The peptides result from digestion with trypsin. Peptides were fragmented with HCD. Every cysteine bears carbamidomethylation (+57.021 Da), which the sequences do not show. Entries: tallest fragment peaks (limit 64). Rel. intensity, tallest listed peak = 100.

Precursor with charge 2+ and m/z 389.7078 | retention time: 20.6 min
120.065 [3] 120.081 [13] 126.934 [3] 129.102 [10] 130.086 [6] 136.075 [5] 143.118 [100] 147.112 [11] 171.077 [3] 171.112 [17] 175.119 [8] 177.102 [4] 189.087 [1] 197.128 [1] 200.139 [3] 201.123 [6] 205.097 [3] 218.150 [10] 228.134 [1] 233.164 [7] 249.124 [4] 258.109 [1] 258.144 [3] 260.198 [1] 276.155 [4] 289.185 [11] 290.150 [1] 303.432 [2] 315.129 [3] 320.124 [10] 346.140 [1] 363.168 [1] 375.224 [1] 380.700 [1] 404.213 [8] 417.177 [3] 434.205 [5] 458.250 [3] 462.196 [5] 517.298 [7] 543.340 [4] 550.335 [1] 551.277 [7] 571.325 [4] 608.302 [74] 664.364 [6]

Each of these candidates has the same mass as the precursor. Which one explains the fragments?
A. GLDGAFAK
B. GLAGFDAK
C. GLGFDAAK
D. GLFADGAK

Answer: C, GLGFDAAK.

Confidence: secure, 99%
Explained peaks:
- 120.08: F immonium
- 129.10: y1-H2O
- 130.09: y1-NH3
- 143.12: a2
- 147.11: y1
- 171.11: b2
- 177.10: internal-GF-CO
- 200.14: a3
- 201.12: y2-NH3
- 205.10: internal-GF
- 218.15: y2
- 228.13: b3
- 258.11: internal-DAA
- 289.19: y3
- 320.12: internal-GFD
- 380.70: precursor-H2O++
- 404.21: y4
- 551.28: y5
- 608.30: y6